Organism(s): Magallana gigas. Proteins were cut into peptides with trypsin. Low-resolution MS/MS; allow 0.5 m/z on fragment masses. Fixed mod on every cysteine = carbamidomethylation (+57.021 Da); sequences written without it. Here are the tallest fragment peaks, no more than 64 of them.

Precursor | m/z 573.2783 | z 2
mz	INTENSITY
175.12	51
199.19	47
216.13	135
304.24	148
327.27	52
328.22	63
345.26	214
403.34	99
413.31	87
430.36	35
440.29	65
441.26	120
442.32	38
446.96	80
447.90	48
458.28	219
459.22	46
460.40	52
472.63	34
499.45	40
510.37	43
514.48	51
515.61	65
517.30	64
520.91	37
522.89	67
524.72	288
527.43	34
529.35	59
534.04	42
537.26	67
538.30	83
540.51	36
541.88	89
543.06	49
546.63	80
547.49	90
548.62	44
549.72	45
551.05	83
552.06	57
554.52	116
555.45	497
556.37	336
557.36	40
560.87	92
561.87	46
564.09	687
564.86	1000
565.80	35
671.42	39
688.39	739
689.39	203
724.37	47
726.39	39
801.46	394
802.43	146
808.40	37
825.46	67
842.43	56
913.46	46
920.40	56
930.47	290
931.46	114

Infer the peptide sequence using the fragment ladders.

Neutral precursor mass: 1144.542 Da, from m/z 573.2783 at charge 2+.

Reading the y ions from the C-terminus, with water plus a proton (19.018) as the start:
y1 175.12: +156.10 = R
y2 304.24: +129.12 = E
y3 403.34: +99.10 = V
y4 517.30: +113.96 = N
y6 688.39: +171.09 = a gap consistent with G + N
y7 801.46: +113.07 = L/I
y8 930.47: +129.01 = E
End of the y ladder to MH+: 215.08 = a gap consistent with K/Q + S, or N + T

Reading the b ions from the N-terminus, with a proton (1.007) as the start:
b2 216.13: +215.12 = a gap consistent with K/Q + S, or N + T
b3 345.26: +129.13 = E
b4 458.28: +113.02 = L/I
b? 842.43: +384.15 = a gap (residues unknown)
From the final b ion to the full peptide (MH+, water subtracted): 285.11 = a gap consistent with E + R, or V + W

Combined: [215.12 Da]EL[171.09 Da]NVER. These steps give only the mass of each gap. Read L as L or I.

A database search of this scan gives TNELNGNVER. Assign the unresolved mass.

215.12 Da is TN, whose residues add up to 215.091.
171.09 Da is NG, whose residues add up to 171.064.
Whole peptide: calculated 1144.547 Da, measured 1144.542.

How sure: 99%
Annotated peaks:
| m/z | ion |
|---|---|
| 175.12 | y1 |
| 304.24 | y2 |
| 403.34 | y3 |
| 517.30 | y4 |
| 688.39 | y6 |
| 801.46 | y7 |
| 930.47 | y8 |
| 522.89 | y9++ |
| 216.13 | b2 |
| 345.26 | b3 |
| 458.28 | b4 |
| 842.43 | b8 |
| 671.42 | y6-NH3 |
| 913.46 | y8-NH3 |
| 199.19 | b2-NH3 |
| 327.27 | b3-H2O |
| 328.22 | b3-NH3 |
| 440.29 | b4-H2O |
| 441.26 | b4-NH3 |
| 726.39 | b7-NH3 |
| 825.46 | b8-NH3 |
| 430.36 | a4 |
| 564.09 | p-H2O++ |
| 442.32 | b4-NH3 M+1 |
| 459.22 | b4 M+1 |
| 689.39 | y6 M+1 |
| 802.43 | y7 M+1 |
| 931.46 | y8 M+1 |